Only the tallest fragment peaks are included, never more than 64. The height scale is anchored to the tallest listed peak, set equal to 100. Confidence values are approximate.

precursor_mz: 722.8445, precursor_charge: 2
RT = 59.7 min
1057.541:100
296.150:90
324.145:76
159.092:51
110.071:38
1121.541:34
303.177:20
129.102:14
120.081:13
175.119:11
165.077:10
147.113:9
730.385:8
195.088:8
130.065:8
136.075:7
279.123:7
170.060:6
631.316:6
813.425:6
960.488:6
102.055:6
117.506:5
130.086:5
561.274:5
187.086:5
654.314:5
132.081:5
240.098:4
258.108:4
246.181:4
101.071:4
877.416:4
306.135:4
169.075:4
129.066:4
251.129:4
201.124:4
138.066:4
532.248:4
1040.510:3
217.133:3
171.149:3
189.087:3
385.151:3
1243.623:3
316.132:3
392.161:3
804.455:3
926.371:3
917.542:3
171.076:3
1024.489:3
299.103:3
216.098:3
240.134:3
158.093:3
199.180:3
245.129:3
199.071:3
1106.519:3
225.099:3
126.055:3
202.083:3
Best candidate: HWPFM[+15.9949]VVNDAGR
Reliability: 99%
Molecular formula: C65H93N19O17S; Precursor mass error: +1.9 ppm; Cleavages seen: 9 of 11; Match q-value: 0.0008; Protein match: Heat shock cognate 71 kDa protein (HSPA8, P11142); Precursor neutral mass: 1443.674 Da
Ions assigned:
internal-AG-28: 101.071
immonium H: 110.071
immonium F: 120.081
internal-AG: 129.066
y1-17: 158.093
immonium W: 159.092
y1: 175.119
internal-PF-28: 217.133
internal-PF: 245.129
a2: 296.150
y3: 303.177
b2-18: 306.135
b2: 324.145
internal-PFM[+15.9949]: 392.161
y5: 532.248
y10^2: 561.274
y6: 631.316
y11^2: 654.314
y7: 730.385
y8-64: 813.425
y8: 877.416
y9-64: 960.488
y9: 1024.489
y10-64: 1057.541
y10: 1121.541
y11-64: 1243.623

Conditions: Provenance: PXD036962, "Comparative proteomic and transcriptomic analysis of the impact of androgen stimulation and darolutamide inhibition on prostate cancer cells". The sample is from Homo sapiens. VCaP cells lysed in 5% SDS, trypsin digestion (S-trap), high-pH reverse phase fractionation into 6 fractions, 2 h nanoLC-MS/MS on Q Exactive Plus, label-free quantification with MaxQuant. The sample: strain: VCaP; material: prostate cancer cell line. For digestion, trypsin was used. MS/MS on Q Exactive Plus, fragmentation by HCD.